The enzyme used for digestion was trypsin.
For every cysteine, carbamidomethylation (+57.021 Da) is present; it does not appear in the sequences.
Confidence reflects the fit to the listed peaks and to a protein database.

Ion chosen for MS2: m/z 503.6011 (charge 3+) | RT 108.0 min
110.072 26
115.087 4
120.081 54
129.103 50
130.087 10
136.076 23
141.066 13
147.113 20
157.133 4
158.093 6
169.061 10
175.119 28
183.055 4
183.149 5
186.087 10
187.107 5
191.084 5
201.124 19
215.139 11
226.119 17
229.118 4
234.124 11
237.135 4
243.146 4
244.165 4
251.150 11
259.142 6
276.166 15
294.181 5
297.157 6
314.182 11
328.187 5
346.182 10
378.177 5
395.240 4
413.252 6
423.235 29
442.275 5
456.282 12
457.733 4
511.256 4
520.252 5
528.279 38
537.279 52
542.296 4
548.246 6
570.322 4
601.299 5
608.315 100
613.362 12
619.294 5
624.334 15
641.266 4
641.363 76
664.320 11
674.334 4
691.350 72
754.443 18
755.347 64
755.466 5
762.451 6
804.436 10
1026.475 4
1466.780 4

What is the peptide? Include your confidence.
ANKVDIIM[Oxidation]ANFTR (confident)

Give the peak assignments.
  120.081 imm(F)
  158.093 a2
  169.061 b2-NH3
  175.119 y1
  186.087 b2
  201.124 internal DI-CO
  229.118 internal DI
  243.146 internal NK
  259.142 y2-NH3
  276.166 y2
  297.157 b3-NH3
  314.182 b3
  328.187 internal VDI
  346.182 y6-CH4SO 2+
  378.177 y6 2+
  395.240 b4-H2O
  413.252 b4
  423.235 y3
  456.282 internal KVDI
  511.256 b5-NH3
  520.252 y4-NH3
  528.279 b5
  537.279 y4
  608.315 y5
  624.334 b6-NH3
  641.363 b6
  691.350 y6-CH4SO
  754.443 b7
  755.347 y6
  804.436 y7-CH4SO

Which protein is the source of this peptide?
Amino acid binding protein (cjaA, Q9RNF9, Helicobacter pylori), residues 112 to 124 (shared; other genes: 30).